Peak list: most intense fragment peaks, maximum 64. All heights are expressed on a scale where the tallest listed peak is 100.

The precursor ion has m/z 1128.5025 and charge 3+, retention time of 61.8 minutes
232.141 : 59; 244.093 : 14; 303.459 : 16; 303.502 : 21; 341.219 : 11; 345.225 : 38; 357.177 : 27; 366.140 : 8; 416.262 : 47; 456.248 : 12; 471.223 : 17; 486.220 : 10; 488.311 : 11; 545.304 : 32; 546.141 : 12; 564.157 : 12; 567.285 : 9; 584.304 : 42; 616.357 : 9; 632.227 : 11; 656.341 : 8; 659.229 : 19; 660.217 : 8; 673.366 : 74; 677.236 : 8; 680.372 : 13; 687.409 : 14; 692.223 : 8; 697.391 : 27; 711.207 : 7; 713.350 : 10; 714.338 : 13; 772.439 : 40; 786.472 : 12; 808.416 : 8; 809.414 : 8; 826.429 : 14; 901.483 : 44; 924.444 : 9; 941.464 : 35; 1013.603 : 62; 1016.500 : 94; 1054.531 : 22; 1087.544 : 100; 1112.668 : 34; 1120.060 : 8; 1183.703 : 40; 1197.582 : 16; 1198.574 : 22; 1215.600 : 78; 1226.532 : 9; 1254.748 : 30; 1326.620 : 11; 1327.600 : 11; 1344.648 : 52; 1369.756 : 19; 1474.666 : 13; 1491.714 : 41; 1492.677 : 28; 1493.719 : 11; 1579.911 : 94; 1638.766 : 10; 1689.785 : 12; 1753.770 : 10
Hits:
- INIDQIEDIQDDM[+15.9949]ADM[+15.9949]FEQADEVQEALGR: 99%
Mods: oxidation on M13 and oxidation on M16 | Calculated mass: 3382.4817 Da | Precursor error: +1.2 ppm | Share of listed intensity explained: 67% | Cleavages seen: 21 of 28 | From protein: Charged multivesicular body protein 5 (Vps60, Q9VVI9) | Protein positions: 123-151 | Taxon: Drosophila melanogaster
Matched peaks: {"232.141": "y2", "244.093": "int. DQ", "341.219": "b3", "345.225": "y3", "357.177": "int. IDQ", "416.262": "y4", "456.248": "b4", "471.223": "int. NIDQ", "486.220": "int. DQIE", "545.304": "y5", "567.285": "b5-NH3", "584.304": "b5", "656.341": "y6-NH3", "673.366": "y6", "680.372": "b6-NH3", "697.391": "b6", "772.439": "y7", "808.416": "b7-H2O", "809.414": "b7-NH3", "826.429": "b7", "901.483": "y8", "924.444": "b8-NH3", "941.464": "b8", "1016.500": "y9", "1054.531": "b9", "1087.544": "y10", "1197.582": "y11-H2O", "1198.574": "y11-NH3", "1215.600": "y11", "1326.620": "y12-H2O", "1327.600": "y12-NH3", "1344.648": "y12", "1474.666": "y13-NH3", "1491.714": "y13", "1638.766": "y14", "1689.785": "y15-CH4SO", "1753.770": "y15"}

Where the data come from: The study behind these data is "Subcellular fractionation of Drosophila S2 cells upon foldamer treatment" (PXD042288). The sample was obtained from Drosophila melanogaster. Recorded for this sample: material: cultured cells; medium: Schneider's Drosophila medium; time: 48 h. The digest was prepared with trypsin. MS/MS on Q Exactive HF, fragmentation by HCD.